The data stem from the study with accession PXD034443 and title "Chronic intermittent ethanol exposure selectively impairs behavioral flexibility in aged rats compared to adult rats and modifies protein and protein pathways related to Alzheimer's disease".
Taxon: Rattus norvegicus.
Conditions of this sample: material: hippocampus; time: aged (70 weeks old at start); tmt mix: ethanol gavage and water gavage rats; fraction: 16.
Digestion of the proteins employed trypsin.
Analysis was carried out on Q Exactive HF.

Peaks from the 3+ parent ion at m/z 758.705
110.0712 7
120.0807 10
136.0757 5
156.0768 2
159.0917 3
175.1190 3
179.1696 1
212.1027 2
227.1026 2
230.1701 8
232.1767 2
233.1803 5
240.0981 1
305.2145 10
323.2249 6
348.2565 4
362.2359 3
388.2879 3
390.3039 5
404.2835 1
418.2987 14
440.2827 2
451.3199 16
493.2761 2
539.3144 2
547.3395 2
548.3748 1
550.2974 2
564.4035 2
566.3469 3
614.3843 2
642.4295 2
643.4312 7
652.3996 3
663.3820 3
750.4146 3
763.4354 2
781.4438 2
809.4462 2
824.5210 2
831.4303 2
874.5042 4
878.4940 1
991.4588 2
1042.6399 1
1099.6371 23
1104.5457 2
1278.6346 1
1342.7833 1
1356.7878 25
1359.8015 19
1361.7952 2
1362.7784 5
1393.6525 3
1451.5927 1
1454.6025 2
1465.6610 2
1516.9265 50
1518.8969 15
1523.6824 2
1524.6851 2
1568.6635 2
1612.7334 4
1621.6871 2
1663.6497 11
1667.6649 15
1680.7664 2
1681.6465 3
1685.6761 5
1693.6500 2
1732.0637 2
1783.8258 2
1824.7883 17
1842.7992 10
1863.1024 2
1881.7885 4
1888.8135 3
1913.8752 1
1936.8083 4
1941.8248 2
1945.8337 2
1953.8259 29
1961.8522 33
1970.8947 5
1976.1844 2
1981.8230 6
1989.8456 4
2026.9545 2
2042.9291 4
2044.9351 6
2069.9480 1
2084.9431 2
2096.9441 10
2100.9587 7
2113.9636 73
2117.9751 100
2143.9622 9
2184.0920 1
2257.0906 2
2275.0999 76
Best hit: (+304.21)-GMGLSMGTMIC(+57.02)GWDK(+304.21) with a sodium ion in place of a proton (+21.982 Da); the site is not settled [0.40]
Measured neutral mass: 2273.093 Da
Matched peaks:
451.3199: y1
305.2145: cleaved tag
750.4146: b5
663.3820: b4
1393.6525: y9
362.2359: b1
159.0917: immonium W
550.2974: b3
1524.6851: y10
493.2761: b2
991.4588: y5
1104.5457: y6
831.4303: y4